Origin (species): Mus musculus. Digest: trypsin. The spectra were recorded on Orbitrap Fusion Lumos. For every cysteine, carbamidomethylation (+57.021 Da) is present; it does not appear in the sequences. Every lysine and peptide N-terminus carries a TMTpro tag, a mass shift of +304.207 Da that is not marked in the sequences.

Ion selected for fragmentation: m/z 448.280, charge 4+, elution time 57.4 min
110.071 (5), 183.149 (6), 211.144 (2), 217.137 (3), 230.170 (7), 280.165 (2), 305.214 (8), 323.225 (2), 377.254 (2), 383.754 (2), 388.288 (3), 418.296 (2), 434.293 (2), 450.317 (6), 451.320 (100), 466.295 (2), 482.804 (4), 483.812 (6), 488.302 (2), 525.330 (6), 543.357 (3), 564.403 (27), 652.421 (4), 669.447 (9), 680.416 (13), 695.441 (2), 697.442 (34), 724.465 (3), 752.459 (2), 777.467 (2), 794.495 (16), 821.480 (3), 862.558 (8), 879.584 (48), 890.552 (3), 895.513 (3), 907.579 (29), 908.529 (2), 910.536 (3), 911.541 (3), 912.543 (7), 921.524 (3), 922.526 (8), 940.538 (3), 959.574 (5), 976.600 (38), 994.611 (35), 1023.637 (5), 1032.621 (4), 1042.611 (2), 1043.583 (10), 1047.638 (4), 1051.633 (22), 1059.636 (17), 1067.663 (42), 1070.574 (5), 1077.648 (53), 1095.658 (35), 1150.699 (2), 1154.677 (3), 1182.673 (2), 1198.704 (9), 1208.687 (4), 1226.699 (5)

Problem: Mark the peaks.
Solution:
451.320: y1
564.403: y2
695.441: y3
697.442: b3
794.495: b4
907.579: b5
994.611: b6
1095.658: b7
1226.699: b8
434.293: y1-NH3
543.357: b2-NH3
680.416: b3-NH3
777.467: b4-NH3
890.552: b5-NH3
976.600: b6-H2O
1077.648: b7-H2O
1208.687: b8-H2O
669.447: a3
879.584: a5
1067.663: a7
1198.704: a8
183.149: internal PI-CO
211.144: internal PI
110.071: imm H
305.214: intact tag

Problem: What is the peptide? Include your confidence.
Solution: RVHPISTMIK
P(correct): 0.99